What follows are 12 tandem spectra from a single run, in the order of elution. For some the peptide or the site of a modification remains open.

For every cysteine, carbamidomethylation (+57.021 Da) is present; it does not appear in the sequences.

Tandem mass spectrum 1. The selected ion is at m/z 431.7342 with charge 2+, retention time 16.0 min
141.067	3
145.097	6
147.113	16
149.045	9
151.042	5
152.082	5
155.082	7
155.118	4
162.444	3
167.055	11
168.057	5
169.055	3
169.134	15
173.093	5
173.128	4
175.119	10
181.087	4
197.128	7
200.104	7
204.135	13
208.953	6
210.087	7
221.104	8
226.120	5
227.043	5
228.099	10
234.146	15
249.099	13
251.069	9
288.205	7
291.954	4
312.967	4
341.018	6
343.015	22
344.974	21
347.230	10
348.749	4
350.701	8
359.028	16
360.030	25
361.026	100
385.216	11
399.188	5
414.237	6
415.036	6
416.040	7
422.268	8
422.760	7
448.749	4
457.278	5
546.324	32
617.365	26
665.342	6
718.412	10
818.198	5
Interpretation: GSTAAQLSK
Posterior probability: 95%
Close rivals: none
Peaks accounted for:
mz,ion
546.324,y5
617.365,y6
147.113,y1
234.146,y2
718.412,y7
347.230,y3
228.099,b3-H2O
350.701,y7-H2O(2+)
457.278,y4-H2O

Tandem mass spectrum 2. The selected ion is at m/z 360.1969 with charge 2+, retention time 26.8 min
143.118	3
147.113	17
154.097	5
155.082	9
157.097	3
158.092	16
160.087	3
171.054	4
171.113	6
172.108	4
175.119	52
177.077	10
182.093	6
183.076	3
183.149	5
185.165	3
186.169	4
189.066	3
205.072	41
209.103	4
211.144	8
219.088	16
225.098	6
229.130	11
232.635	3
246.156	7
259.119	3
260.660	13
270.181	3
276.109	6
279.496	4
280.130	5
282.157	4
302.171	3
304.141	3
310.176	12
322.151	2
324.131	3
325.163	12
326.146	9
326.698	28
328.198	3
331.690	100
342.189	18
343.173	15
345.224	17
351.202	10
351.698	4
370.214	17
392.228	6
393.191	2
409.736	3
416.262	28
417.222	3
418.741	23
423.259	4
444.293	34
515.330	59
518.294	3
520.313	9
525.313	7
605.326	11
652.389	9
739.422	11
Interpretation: GVM[Oxidation]LAGR
Posterior probability: 40%
Close rivals: none
Peaks accounted for:
mz,ion
331.690,y6(2+)
175.119,y1
416.262,y4
158.092,y1-NH3
282.157,y5(2+)
417.222,b4
328.198,precursor-CH4SO(2+)
157.097,b2

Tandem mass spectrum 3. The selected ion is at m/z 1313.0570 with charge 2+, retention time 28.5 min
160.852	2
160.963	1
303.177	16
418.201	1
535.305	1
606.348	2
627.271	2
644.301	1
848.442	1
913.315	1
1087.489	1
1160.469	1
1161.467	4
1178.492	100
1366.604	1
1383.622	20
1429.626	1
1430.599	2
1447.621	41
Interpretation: not identified

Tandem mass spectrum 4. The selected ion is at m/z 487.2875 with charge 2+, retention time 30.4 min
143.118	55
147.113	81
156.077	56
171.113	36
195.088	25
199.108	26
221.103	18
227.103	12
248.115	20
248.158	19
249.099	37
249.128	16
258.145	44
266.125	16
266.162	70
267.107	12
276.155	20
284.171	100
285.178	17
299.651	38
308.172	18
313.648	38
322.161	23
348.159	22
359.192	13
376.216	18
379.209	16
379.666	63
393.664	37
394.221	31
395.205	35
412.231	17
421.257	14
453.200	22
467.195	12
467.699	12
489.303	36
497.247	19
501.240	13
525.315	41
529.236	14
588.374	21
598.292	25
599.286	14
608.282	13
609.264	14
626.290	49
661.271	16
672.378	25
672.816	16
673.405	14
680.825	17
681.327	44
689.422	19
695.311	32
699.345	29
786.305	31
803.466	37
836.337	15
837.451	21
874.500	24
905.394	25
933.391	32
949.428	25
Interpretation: unknown

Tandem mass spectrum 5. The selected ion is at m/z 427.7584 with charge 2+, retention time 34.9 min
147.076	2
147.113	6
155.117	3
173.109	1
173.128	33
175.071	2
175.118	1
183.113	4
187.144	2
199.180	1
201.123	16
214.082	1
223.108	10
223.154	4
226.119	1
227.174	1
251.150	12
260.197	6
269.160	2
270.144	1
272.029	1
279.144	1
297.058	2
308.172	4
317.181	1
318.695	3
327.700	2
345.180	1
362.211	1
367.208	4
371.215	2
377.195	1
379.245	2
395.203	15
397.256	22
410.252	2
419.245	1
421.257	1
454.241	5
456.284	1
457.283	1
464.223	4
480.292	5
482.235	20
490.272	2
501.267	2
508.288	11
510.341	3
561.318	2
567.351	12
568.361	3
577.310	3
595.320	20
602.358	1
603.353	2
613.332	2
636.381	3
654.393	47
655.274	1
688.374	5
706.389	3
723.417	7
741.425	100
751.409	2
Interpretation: LKHESLK
Posterior probability: 85%
Close rivals: none
Peaks accounted for:
mz,ion
741.425,y6
595.320,b5
482.235,internal KHES
395.203,internal KHE
508.288,b4
723.417,y6-H2O
260.197,y2
147.113,y1
480.292,a4
577.310,b5-H2O
371.215,y6(2+)
379.245,b3
613.332,y5
490.272,b4-H2O
377.195,internal KHE-H2O
419.245,precursor-NH3(2+)
362.211,y6-H2O(2+)

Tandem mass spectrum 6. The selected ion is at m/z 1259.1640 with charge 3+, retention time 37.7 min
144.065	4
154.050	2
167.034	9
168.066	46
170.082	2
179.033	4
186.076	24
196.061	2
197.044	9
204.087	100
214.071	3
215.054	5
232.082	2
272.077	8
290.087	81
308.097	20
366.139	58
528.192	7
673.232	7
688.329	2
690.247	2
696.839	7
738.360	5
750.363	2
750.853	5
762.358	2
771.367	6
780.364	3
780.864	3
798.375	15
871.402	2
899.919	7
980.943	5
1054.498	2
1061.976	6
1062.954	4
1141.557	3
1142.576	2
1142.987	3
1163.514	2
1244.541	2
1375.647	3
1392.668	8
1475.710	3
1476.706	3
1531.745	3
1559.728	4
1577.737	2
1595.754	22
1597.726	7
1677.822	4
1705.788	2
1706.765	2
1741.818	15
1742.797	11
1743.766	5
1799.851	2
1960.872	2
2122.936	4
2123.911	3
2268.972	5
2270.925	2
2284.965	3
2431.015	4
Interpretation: not identified

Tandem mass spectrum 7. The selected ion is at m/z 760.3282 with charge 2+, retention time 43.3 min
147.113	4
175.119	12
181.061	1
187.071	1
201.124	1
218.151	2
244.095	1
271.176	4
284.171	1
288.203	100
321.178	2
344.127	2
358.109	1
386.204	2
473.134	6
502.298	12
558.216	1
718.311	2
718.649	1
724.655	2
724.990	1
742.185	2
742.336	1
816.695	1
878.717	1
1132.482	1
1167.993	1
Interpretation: unidentified

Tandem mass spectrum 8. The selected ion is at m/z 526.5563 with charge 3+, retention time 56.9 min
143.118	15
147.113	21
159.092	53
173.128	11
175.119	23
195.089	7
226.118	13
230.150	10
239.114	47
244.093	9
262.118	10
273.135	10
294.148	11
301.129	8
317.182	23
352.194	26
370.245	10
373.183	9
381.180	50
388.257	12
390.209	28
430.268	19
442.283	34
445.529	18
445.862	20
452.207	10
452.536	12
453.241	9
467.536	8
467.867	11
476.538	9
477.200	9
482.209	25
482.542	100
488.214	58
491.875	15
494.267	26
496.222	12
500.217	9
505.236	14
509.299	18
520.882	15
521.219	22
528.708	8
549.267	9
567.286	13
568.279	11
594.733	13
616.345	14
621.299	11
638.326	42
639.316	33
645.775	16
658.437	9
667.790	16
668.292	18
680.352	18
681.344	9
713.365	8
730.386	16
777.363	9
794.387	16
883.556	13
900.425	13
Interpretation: no confident match
Some peaks fit a peptide that may have been co-isolated: THITNAFNWLSM[Oxidation]K (3+), giving y1 147.113, b2 239.114, y2 294.148, y3 381.180, y4 494.267, b5 567.286, b6 638.326, y6 794.387

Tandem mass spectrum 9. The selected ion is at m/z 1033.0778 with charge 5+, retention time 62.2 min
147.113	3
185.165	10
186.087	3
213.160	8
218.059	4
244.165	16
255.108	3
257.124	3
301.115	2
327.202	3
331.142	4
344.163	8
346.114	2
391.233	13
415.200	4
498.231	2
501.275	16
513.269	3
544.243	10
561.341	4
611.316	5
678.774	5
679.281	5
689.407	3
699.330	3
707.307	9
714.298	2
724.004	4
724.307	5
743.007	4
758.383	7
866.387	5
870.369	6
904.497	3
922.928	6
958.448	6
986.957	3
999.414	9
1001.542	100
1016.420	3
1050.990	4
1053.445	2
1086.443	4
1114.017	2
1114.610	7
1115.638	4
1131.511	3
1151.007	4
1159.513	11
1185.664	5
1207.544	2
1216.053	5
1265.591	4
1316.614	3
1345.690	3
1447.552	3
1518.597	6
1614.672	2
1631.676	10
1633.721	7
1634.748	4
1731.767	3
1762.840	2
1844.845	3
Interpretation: unassigned

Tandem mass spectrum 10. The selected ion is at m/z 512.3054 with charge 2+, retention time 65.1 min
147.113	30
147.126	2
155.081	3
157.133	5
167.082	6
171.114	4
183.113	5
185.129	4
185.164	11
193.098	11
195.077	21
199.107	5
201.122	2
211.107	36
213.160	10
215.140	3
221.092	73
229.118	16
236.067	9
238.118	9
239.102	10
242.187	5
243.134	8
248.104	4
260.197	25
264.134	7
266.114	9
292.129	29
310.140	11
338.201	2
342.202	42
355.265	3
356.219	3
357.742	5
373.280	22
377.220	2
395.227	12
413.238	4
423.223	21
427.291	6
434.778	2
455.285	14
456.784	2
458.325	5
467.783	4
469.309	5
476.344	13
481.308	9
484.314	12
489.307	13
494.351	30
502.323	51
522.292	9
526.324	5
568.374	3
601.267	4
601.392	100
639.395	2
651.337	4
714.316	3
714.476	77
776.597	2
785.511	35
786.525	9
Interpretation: no peptide assigned

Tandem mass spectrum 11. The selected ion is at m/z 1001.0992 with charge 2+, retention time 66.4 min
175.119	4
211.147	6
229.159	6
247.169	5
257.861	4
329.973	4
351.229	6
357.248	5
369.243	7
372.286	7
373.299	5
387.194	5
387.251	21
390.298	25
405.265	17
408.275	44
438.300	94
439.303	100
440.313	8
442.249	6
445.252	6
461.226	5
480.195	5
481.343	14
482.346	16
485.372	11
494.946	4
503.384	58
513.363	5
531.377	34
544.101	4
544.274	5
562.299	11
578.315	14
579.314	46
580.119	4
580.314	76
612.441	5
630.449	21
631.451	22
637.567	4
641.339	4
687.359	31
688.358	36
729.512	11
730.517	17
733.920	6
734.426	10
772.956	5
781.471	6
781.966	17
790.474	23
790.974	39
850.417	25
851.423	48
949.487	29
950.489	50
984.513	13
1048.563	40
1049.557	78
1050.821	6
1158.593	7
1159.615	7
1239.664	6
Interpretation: unknown

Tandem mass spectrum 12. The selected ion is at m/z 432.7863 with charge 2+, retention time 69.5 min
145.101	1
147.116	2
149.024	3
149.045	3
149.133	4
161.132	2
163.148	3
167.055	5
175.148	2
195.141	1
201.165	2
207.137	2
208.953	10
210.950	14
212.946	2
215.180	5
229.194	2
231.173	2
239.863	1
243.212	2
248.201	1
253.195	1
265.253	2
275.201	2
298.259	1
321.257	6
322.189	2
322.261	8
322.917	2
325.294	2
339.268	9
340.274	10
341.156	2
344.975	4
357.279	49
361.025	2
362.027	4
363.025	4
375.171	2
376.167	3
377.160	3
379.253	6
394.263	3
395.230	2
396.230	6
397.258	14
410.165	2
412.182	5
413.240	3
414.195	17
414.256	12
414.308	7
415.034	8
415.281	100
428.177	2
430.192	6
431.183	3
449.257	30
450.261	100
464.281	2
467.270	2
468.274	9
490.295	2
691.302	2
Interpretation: not identified

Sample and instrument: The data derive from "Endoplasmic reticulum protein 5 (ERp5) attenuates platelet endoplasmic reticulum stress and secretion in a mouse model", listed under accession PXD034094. The sample analysed here came from Mus musculus. The study asks how loss of the intracellular protein disulphide isomerase ERp5 (Pdia6) affects platelet ER stress and secretion, using mice with a platelet-specific ERp5 knockout (Pf4Cre+/ERp5fl/fl) and wild-type controls. Platelet lysates and thrombin-activated releasates were profiled by label-free proteomics. Washed mouse platelets stimulated with thrombin (0.5 U/ml, 5 min); releasate and pellet lysed in SDC, reduced, alkylated, trypsin-digested, StageTip cleanup; nanoLC C18 50 cm, 70 min gradient, Orbitrap DDA top-20 HCD. The peptides come from proteins digested with trypsin. Setup: Q Exactive HF, HCD.